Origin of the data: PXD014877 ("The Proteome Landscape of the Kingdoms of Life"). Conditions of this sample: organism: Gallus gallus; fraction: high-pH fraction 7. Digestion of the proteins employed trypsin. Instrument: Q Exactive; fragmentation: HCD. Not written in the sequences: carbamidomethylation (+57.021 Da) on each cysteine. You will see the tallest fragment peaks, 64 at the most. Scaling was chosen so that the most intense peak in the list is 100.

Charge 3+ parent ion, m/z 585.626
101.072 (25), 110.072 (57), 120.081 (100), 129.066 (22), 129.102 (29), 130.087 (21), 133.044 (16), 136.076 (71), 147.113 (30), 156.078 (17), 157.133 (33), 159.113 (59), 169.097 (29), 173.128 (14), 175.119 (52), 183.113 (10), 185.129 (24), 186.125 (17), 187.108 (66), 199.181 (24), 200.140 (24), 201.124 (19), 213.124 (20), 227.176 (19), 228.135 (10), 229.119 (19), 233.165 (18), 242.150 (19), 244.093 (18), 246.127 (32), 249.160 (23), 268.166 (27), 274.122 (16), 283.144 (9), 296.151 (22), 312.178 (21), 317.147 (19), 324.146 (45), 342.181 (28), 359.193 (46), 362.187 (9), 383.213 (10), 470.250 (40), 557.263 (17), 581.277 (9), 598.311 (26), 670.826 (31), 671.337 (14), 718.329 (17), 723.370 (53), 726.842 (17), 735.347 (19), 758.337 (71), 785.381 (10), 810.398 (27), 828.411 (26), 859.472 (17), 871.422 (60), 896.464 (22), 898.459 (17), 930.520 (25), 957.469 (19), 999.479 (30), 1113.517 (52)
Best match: VSVENINQLCQSAHR
How sure: 99%
Modified residues: only the fixed ones
Chemical formula: C71H119N25O25S
Monoisotopic mass: 1753.8530 Da
Share of listed intensity explained: 42%
Backbone bonds with an ion: 13 of 14
Measured neutral mass: 1753.856 Da
What each peak is:
immonium Q 101.072
immonium H 110.072
immonium C(cam) 133.044
a2 159.113
b2-H2O 169.097
y1 175.119
b2 187.108
b3-H2O 268.166
y2 312.178
y3 383.213
y4 470.250
y9++ 557.263
y5-NH3 581.277
y5 598.311
y11++ 670.826
y12-NH3++ 726.842
y12++ 735.347
y6 758.337
y14++ 828.411
y7 871.422
y8 999.479
y9 1113.517